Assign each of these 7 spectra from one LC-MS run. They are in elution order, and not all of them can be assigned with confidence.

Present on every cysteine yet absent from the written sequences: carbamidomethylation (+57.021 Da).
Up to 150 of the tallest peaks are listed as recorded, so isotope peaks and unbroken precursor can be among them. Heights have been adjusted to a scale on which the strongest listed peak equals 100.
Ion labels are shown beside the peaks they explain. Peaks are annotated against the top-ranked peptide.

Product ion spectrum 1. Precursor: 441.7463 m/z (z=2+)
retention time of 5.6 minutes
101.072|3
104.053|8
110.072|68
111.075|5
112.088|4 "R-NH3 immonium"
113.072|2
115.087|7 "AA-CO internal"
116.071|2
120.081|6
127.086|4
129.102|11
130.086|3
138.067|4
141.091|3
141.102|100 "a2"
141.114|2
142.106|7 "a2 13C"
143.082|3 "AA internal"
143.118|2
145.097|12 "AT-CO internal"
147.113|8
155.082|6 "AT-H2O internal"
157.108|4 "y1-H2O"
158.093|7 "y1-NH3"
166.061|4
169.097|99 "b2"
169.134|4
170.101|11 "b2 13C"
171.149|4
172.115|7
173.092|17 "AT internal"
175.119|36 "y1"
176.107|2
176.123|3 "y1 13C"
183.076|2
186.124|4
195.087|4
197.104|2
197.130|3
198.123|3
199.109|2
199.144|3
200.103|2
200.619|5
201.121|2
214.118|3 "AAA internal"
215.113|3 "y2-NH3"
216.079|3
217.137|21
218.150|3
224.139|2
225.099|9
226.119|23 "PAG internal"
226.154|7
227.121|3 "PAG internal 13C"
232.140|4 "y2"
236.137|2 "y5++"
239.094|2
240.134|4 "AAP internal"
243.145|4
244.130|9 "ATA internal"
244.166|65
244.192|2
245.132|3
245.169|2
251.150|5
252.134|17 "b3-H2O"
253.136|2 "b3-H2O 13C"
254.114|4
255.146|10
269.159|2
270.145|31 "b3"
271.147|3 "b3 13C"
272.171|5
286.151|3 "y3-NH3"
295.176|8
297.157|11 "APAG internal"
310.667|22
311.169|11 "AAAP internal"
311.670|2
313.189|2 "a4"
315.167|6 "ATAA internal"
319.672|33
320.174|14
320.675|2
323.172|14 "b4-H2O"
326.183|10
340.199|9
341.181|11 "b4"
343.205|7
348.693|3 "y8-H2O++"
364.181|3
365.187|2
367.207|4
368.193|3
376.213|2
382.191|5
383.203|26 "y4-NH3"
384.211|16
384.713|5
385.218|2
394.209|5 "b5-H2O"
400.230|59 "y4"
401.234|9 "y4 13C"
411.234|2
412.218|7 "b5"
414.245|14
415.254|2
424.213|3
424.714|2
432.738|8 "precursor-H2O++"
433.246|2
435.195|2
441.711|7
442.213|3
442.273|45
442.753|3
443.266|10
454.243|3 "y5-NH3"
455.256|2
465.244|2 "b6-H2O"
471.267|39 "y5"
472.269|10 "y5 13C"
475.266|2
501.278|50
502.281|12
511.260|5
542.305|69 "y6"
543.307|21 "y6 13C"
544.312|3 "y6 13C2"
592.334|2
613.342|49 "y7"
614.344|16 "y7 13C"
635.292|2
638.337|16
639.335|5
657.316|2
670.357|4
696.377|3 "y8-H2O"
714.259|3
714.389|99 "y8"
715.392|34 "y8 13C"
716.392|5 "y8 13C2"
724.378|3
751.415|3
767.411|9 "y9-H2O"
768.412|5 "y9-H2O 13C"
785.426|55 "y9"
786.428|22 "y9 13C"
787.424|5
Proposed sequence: PATAAAPAGR, probable
Elemental formula: C37H63N13O12
Apparently also in the isolation window: MLHSAPAR/2 at m/z 441.73, with b2 245.132, b3 382.191, y4 414.245, y5 501.278, y6 638.337

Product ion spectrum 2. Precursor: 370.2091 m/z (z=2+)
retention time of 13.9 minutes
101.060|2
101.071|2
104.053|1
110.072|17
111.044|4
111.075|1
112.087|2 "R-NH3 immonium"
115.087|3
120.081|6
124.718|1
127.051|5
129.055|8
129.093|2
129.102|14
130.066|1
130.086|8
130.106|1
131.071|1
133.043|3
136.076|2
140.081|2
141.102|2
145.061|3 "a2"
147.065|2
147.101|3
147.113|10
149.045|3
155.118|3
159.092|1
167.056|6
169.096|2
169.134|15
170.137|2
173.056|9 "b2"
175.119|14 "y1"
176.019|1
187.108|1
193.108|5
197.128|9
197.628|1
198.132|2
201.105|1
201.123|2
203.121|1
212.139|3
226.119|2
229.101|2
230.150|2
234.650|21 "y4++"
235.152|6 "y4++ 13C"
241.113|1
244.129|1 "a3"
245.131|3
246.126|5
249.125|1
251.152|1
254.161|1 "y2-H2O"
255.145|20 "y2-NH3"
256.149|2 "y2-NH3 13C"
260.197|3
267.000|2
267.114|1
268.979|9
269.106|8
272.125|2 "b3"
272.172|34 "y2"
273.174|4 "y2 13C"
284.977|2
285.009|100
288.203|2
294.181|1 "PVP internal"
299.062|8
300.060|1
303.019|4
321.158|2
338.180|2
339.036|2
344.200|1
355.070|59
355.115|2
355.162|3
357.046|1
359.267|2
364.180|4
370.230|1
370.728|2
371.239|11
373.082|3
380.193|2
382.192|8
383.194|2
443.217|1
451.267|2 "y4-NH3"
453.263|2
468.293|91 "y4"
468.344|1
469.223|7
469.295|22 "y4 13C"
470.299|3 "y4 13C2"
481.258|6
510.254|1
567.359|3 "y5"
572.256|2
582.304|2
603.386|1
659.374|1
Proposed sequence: GDVPVPR, favoured

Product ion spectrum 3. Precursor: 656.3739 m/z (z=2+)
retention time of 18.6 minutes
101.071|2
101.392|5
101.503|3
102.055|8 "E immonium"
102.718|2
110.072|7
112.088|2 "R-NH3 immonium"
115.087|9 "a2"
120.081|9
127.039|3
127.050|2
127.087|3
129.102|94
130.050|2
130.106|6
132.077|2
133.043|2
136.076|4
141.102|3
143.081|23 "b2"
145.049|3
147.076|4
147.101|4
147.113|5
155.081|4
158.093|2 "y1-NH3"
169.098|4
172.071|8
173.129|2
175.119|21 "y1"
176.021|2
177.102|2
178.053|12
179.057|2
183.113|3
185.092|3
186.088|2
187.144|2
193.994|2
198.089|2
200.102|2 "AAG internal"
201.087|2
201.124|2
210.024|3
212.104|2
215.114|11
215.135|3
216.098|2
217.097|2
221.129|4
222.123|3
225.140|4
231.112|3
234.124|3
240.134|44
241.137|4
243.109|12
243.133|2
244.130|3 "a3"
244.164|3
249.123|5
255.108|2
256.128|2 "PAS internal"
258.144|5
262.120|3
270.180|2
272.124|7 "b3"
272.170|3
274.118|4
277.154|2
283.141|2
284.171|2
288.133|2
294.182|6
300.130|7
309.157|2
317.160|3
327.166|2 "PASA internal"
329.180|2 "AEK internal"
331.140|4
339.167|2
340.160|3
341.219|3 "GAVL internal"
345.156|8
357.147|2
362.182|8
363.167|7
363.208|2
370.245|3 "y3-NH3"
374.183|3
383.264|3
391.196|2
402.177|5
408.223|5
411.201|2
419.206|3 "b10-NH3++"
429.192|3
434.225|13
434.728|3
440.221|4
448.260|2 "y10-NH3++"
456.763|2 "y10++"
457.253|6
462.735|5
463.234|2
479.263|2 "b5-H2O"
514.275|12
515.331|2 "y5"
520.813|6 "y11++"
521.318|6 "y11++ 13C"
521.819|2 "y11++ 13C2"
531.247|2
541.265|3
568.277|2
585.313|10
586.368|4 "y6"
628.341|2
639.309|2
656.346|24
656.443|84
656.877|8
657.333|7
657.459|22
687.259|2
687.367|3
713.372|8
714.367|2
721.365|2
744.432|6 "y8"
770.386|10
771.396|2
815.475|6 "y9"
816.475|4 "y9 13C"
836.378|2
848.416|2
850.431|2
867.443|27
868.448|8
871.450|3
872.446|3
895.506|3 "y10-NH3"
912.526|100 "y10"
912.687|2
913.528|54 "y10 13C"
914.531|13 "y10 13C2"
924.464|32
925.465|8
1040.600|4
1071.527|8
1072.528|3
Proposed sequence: AAEKPASAAGAVLR, secure
Elemental formula: C56H98N18O18
Apparently also in the isolation window: GGGAFGPGGAAGPGQR/2 at m/z 657.32, with b3 172.071, b4 243.109, y4 457.253, y5 514.275, y6 585.313, y7 656.346, y8 713.372, y9 770.386, y10 867.443, y11 924.464, y12 1071.527

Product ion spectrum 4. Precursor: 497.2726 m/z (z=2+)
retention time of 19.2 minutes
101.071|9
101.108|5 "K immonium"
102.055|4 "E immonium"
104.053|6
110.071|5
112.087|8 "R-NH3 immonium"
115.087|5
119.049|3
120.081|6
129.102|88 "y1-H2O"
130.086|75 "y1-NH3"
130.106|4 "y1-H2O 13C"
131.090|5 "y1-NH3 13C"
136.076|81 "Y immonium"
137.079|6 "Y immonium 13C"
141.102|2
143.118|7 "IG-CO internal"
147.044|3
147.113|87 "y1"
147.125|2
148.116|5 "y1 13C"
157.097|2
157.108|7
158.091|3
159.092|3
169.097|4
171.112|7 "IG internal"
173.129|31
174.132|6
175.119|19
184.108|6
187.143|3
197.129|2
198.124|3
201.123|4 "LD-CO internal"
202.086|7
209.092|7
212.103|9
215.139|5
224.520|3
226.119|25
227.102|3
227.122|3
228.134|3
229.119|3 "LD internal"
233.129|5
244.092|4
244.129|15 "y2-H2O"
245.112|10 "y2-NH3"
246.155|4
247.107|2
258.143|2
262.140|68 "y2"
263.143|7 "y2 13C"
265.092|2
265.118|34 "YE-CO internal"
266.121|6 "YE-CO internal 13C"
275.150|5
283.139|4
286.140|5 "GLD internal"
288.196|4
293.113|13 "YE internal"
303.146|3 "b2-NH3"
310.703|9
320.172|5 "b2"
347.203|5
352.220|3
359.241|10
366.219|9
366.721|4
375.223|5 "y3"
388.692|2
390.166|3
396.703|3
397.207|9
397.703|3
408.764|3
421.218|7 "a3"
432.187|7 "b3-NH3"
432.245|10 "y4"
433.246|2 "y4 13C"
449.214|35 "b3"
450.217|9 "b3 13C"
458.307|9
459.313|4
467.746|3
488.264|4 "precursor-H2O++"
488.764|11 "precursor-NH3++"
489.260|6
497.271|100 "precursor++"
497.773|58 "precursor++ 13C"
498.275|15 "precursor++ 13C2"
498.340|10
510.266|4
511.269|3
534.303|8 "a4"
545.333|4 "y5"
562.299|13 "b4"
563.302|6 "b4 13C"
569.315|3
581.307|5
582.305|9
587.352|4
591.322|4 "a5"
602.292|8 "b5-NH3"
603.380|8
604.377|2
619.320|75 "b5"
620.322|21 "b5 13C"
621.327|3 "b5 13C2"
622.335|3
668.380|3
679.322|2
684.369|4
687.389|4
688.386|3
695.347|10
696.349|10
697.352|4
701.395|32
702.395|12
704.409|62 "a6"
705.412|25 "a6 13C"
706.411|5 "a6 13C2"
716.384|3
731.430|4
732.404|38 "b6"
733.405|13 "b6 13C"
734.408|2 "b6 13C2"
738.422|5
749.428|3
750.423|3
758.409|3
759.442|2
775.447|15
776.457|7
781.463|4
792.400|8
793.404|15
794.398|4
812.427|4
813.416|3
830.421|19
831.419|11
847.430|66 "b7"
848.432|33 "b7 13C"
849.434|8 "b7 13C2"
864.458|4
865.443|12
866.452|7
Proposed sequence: RYEIGLDK, secure
Elemental formula: C44H72N12O14

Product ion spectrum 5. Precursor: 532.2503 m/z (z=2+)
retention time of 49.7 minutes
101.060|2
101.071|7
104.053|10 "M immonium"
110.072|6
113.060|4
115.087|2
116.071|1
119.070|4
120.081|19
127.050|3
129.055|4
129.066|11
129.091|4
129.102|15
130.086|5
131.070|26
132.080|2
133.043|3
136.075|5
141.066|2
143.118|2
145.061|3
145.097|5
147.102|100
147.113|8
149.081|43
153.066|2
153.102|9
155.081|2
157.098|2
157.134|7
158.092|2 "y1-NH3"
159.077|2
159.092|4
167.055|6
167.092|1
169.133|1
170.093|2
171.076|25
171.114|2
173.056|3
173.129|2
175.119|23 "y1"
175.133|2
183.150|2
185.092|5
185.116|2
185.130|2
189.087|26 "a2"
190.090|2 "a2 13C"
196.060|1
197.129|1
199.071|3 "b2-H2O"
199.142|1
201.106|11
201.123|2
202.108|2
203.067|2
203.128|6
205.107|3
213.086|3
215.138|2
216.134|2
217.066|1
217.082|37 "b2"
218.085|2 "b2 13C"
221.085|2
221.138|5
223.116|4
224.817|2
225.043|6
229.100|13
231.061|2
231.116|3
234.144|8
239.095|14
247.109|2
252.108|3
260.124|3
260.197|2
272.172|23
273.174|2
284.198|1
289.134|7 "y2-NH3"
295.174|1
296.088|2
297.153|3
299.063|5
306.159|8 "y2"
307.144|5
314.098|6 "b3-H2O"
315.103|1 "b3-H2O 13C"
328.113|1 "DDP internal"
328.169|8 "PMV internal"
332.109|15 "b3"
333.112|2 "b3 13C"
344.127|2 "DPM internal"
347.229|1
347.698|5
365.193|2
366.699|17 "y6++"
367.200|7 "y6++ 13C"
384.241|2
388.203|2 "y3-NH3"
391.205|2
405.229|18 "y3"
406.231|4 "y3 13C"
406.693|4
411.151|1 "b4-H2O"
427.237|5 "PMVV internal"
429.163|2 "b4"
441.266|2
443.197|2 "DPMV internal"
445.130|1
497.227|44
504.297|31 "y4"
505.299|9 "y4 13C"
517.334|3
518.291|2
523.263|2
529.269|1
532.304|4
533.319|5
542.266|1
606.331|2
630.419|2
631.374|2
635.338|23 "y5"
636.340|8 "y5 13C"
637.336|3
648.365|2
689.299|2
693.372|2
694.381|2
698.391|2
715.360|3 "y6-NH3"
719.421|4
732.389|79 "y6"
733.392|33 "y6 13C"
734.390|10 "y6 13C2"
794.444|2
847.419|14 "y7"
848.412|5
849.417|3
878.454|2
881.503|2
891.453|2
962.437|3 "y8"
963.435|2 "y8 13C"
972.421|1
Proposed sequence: TDDPMVVMR, secure
Elemental formula: C43H74N12O15S2

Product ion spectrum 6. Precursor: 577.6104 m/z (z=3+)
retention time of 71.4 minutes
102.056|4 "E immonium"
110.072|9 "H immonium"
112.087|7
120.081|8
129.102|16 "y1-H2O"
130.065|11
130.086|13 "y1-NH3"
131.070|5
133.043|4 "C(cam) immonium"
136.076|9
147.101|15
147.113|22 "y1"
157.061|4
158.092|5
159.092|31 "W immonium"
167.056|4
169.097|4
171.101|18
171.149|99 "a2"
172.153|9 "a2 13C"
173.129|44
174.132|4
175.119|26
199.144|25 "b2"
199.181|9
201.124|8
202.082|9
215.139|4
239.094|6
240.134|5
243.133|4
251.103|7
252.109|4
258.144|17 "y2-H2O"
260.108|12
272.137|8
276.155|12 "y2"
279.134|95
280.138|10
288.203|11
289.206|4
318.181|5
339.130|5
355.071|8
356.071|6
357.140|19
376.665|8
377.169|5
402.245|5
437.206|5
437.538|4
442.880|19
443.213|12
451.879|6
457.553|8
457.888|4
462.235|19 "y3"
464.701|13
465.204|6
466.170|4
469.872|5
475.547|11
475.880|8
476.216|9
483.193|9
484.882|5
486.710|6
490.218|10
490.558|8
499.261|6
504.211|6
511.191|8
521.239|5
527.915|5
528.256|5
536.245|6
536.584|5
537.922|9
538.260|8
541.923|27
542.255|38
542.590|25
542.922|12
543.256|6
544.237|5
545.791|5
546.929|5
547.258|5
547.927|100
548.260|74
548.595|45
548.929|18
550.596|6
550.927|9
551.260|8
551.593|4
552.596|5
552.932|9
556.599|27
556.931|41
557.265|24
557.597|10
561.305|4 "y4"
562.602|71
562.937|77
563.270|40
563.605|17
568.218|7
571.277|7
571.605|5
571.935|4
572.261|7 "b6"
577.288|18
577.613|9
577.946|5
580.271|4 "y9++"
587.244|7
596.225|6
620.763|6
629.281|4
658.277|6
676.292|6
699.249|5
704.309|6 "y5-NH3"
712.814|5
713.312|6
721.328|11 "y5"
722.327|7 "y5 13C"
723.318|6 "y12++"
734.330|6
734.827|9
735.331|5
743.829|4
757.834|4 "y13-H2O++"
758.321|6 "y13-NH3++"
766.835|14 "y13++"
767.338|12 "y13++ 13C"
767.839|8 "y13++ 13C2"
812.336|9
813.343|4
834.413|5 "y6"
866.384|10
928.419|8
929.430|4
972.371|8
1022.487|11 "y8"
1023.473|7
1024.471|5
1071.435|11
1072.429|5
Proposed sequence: VVSGDNHGMICVWEK, probable
Elemental formula: C74H115N21O23S2

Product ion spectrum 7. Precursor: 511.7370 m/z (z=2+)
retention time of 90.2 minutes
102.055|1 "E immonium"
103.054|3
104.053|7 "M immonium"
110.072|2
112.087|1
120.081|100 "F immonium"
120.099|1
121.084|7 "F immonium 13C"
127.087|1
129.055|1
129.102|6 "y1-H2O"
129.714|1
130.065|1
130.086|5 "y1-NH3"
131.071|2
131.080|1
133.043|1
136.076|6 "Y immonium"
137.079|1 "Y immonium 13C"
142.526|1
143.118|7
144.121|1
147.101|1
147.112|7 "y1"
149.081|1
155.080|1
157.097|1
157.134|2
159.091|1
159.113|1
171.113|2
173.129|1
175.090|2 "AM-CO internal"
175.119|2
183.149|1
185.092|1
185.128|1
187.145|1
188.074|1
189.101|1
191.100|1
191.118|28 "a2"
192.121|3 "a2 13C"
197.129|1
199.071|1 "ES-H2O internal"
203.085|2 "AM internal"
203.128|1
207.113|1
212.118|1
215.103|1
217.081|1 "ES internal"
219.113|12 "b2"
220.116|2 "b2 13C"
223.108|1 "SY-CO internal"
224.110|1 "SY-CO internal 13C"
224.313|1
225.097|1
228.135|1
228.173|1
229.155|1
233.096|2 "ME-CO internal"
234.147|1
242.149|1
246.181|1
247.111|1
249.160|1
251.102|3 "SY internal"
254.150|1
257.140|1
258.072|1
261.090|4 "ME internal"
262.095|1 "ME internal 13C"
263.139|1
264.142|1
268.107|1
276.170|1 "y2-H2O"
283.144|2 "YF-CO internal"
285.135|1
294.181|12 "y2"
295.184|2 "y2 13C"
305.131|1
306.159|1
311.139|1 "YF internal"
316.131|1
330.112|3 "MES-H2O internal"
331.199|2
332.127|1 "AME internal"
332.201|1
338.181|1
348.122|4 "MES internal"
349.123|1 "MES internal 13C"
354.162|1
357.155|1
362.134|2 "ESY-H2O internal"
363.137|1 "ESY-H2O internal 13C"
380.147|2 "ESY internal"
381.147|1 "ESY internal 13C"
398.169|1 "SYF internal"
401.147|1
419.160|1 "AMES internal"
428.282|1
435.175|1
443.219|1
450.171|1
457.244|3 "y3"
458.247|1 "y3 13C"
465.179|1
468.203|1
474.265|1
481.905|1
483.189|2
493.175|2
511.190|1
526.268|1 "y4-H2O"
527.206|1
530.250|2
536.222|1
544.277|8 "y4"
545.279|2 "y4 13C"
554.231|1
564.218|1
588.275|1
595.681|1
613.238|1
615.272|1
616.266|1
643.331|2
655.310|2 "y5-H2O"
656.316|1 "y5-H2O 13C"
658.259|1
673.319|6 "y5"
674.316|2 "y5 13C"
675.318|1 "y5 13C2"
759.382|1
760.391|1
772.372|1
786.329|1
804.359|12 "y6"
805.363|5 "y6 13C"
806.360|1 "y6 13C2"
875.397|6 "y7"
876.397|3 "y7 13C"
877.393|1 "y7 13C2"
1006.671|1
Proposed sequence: FAMESYFK, secure
Elemental formula: C49H67N9O13S

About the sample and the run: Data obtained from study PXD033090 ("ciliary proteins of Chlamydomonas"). Source organism: Chlamydomonas reinhardtii. Sample conditions: strain: 21gr (CC-1690, mt+); genotype: wild type; material: cilia. The protein sample was treated with trypsin for digestion. Instrument: Q Exactive HF, HCD.